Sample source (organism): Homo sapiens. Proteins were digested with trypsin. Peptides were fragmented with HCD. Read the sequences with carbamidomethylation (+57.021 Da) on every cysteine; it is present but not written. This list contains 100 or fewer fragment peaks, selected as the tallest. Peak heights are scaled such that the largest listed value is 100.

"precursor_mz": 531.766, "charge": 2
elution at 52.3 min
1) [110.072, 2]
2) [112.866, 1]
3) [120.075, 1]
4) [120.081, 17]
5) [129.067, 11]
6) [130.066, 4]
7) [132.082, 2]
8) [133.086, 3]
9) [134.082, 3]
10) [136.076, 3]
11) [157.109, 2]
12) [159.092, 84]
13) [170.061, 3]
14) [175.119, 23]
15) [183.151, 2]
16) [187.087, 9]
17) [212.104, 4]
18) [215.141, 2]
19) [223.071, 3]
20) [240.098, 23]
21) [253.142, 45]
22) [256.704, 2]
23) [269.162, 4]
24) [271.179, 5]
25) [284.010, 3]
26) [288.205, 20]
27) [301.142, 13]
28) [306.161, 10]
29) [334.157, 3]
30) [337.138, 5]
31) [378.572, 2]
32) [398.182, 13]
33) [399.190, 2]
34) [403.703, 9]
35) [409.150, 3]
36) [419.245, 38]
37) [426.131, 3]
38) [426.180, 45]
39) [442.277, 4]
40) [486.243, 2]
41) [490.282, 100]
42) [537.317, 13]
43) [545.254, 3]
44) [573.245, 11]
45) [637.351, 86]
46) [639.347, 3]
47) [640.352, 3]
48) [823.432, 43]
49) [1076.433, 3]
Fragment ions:
mz,ion
175.119,y1
288.205,y2
419.245,y3
490.282,y4
637.351,y5
823.432,y6
240.098,b2
426.180,b3
573.245,b4
157.109,y1-H2O
271.179,y2-NH3
403.703,y6-NH3²⁺
223.071,b2-NH3
409.150,b3-NH3
212.104,a2
398.182,a3
545.254,a4
306.161,internal WF-CO
334.157,internal WF
120.081,imm F
159.092,imm W
Proposed peptide: (pyro)-QQWFAMLR [99%]
Calculated monoisotopic mass: 1061.5117 Da; Backbone bonds with an ion: 6 of 7; Neutral mass: 1061.517 Da; Stretches of unproven order: Q1-Q2